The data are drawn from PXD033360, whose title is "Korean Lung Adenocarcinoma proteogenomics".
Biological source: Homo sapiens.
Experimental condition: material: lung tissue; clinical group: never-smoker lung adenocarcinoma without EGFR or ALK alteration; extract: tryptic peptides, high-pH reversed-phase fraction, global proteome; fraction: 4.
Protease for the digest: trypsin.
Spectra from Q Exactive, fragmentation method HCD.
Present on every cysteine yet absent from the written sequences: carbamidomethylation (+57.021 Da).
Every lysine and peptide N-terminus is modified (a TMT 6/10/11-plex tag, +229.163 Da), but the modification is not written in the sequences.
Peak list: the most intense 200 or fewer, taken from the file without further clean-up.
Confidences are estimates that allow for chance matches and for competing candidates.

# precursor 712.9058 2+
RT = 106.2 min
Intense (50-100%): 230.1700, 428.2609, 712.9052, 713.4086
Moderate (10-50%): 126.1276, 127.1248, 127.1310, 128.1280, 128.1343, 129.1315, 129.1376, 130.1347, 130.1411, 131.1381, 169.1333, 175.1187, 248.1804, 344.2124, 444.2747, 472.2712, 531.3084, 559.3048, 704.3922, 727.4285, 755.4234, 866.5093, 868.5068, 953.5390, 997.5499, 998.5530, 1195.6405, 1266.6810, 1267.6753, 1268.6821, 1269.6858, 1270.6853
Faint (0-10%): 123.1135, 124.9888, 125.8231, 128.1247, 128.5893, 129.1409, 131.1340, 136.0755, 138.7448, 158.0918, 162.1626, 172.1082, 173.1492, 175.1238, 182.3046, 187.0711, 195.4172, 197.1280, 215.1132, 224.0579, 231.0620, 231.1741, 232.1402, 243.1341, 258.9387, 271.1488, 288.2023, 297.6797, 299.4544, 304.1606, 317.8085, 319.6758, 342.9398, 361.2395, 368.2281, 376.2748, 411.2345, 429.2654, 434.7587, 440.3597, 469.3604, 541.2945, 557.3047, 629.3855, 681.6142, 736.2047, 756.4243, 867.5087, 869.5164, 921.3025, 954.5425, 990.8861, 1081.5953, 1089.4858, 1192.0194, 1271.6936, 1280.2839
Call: NQSPVLEPVGR (prob. 0.99)
Elemental formula: C59[13C]4H106N17[15N]O19
Error: -1.1 ppm
Share of listed intensity explained: 76%
Cleavages seen: 8 of 10
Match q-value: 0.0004
Measured neutral mass: 1423.797 Da
Residues whose order the peaks leave open: P4-V5, P8-V9
Matched peaks: 126.1276 (tag reporter), 127.1248 (tag reporter), 127.1310 (tag reporter), 128.1247 (tag reporter), 128.1280 (tag reporter), 128.1343 (tag reporter), 129.1315 (tag reporter), 129.1376 (tag reporter), 129.1409 (tag reporter), 130.1347 (tag reporter), 130.1411 (tag reporter), 131.1340 (tag reporter), 131.1381 (tag reporter), 158.0918 (y1-NH3), 169.1333 (internal-PV-CO), 175.1187 (y1), 197.1280 (internal-PV), 215.1132 (y2-NH3), 230.1700 (intact tag), 231.1741 (intact tag isotope), 232.1402 (y2), 243.1341 (internal-LE), 344.2124 (b1), 411.2345 (y4-NH3), 428.2609 (y4), 429.2654 (y4 isotope), 444.2747 (a2), 472.2712 (b2), 531.3084 (a3), 557.3047 (y5), 559.3048 (b3), 704.3922 (prec-NH3^2), 712.9052 (prec^2), 713.4086 (prec^2 isotope), 727.4285 (a5), 755.4234 (b5), 756.4243 (b5 isotope), 866.5093 (y8), 867.5087 (y8 isotope), 868.5068 (b6), 869.5164 (b6 isotope), 953.5390 (y9), 954.5425 (y9 isotope), 997.5499 (b7), 998.5530 (b7 isotope), 1081.5953 (y10)